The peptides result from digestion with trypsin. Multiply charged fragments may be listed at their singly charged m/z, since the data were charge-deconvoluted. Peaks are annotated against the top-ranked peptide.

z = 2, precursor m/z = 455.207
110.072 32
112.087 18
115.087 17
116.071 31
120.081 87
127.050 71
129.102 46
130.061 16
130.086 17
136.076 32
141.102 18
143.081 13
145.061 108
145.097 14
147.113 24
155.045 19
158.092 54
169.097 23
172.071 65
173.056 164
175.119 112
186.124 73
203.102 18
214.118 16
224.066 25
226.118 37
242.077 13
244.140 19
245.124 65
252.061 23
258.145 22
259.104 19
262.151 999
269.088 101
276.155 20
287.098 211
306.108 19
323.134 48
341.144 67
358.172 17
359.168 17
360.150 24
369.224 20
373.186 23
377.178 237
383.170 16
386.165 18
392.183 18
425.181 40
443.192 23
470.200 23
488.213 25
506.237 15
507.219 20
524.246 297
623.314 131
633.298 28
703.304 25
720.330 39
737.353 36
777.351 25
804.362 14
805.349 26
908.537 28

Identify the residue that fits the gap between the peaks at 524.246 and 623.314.
The interval measures 99.068 and matches valine (V), residue mass 99.068.

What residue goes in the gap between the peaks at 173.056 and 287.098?
Observed difference: 114.042. Matching residue: asparagine (N). Residue mass: 114.043.

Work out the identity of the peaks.
y1 175.119
y2 262.151
y3 377.178
y4 524.246
y5 623.314
y6 737.353
b2 173.056
b3 287.098
b4 386.165
y1-NH3 158.092
y2-H2O 244.140
y2-NH3 245.124
y3-H2O 359.168
y3-NH3 360.150
y4-H2O 506.237
y4-NH3 507.219
y6-NH3 720.330
y7-NH3 777.351
b2-H2O 155.045
b3-H2O 269.088
a2 145.061
a3 259.104
a4 358.172
int GN 172.071
int NV-CO 186.124
int NV 214.118
immonium R-NH3 112.087
immonium F 120.081

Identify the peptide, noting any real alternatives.
DGNVFDSR
Match confidence: very strong, 99%
Not ruled out: none

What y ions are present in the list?
y1, y2, y3, y4, y5 and y6.